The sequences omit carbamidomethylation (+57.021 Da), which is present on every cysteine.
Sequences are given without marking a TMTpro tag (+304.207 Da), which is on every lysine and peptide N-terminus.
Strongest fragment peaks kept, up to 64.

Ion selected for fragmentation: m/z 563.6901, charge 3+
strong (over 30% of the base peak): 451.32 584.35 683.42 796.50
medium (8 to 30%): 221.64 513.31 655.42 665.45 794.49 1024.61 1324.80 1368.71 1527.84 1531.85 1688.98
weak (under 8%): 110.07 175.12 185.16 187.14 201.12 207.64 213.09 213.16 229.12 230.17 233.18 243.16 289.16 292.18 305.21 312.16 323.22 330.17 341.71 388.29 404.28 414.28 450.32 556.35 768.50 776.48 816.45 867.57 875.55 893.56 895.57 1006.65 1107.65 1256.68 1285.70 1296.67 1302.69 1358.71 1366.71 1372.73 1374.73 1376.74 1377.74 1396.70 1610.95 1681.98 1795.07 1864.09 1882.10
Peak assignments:
ion	m/z
y1 +K	451.32
y3 +TI	665.45
y4 +E	794.49
y5 +V	893.56
y6 +L	1006.65
b1 2+ +H	221.64
b2 +A	513.31
b3 +A	584.35
b4 +V	683.42
b5 +L	796.50
b6 +V	895.57
b7 +E	1024.61
y4-H2O	776.48
y5-H2O	875.55
b8-H2O	1107.65
a1	414.28
a3	556.35
a4	655.42
a5	768.50
a6	867.57
int(VL-CO)	185.16
int(VE-CO)	201.12
int(VL)	213.16
int(VE)	229.12
int(VET-H2O)	312.16
int(VET)	330.17
immonium H	110.07
intact tag	305.21
Assignment: HAAVLVETIK
Chance of being right: 99%
Elemental formula: C65[13C]14H135N15[15N]4O20
Calculated monoisotopic mass: 1688.0482 Da
Precursor error: +0.2 ppm
Explained intensity: 77%
Bonds covered: 8 of 9
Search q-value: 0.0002
Protein's organism: Rattus norvegicus
Precursor neutral mass: 1688.048 Da

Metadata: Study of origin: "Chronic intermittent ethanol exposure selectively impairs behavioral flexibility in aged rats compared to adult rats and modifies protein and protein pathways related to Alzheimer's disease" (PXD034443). Sample species: Rattus norvegicus. Recorded for this sample: material: hippocampus; time: aged (70 weeks old at start); tmt mix: ethanol gavage and water gavage rats; fraction: 8. Digestion of the proteins employed trypsin. MS instrument: Q Exactive HF.